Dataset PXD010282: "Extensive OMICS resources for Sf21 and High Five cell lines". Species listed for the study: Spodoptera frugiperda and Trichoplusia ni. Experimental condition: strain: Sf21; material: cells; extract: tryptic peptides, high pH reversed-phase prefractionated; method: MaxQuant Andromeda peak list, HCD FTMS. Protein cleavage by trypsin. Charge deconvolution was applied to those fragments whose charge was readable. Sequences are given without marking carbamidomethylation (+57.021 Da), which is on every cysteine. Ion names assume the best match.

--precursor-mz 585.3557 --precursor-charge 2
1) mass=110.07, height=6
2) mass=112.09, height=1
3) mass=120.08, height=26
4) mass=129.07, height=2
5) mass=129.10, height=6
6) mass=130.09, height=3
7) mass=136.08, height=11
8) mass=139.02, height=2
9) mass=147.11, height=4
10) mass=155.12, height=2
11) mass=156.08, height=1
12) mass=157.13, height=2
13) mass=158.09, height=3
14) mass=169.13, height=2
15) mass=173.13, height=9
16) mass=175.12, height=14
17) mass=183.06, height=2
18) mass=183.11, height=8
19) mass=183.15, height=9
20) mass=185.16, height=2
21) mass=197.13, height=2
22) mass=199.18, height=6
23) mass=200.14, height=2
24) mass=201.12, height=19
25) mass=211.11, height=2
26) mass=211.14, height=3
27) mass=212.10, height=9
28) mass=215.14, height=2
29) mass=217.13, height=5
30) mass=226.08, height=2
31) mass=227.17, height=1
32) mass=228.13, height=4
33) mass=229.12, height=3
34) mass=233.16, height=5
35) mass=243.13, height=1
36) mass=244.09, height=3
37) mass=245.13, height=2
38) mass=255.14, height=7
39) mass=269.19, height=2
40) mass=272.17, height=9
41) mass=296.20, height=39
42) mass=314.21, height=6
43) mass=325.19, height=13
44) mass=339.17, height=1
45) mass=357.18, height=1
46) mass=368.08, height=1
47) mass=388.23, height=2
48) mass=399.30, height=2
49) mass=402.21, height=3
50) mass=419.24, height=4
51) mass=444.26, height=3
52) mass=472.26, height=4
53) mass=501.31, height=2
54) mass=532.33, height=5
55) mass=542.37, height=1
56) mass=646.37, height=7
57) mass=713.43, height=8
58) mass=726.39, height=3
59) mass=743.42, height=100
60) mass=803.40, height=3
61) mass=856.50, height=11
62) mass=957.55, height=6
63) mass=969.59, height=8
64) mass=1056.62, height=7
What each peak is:
y1: 175.12
y2: 272.17
y3: 419.24
y4: 532.33
y5: 646.37
y6: 743.42
y7: 856.50
y8: 969.59
y9: 1056.62
b2: 201.12
b3: 314.21
y1-NH3: 158.09
y2-NH3: 255.14
y3-NH3: 402.21
y6-NH3: 726.39
b2-H2O: 183.11
b3-H2O: 296.20
a2: 173.13
internal-LP-CO: 183.15
internal-LL-CO: 199.18
internal-NL-CO: 200.14
internal-LP: 211.14
internal-PN: 212.10
internal-FP-CO: 217.13
internal-LL: 227.17
internal-NL: 228.13
internal-FP: 245.13
internal-LPN: 325.19
internal-PNLF: 472.26
immonium R-NH3: 112.09
immonium F: 120.08
Best hit: LSLLPNLFPR
Assignment confidence: 0.99
Formula: C56H92N14O13 | Matched intensity: 78% | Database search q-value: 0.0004 | Observed mass: 1168.697 Da | Order not fixed by the main ion series: none